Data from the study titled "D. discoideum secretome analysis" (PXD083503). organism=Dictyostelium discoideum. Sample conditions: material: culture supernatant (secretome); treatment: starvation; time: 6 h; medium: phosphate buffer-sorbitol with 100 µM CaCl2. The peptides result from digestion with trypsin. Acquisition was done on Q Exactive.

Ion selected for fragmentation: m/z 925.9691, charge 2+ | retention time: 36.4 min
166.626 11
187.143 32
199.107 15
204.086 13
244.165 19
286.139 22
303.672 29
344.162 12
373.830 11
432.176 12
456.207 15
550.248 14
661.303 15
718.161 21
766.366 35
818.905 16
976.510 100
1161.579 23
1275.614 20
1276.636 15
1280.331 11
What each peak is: y2 +PK 244.165, y7 766.366, y9 +PI 976.510, y11 +GQ 1161.579, y12 +N 1275.614, y15(2+) +PTY 818.905, a2 187.143, internal-PT 199.107
Top candidate: TLPTYNGQPIGTYSNPK
Est. probability: 0.90
Modifications: none
Monoisotopic mass: 1849.9210 Da
Precursor mass error: +1.4 ppm
Intensity explained: 56%
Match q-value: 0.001
Protein: Purple acid phosphatase (DDB_G0293460, Q54BS2)
Location: 337-353
Stretches of unproven order: T1-L2, P3-Y5, G7-Q8, P9-I10, G11-N15, P16-K17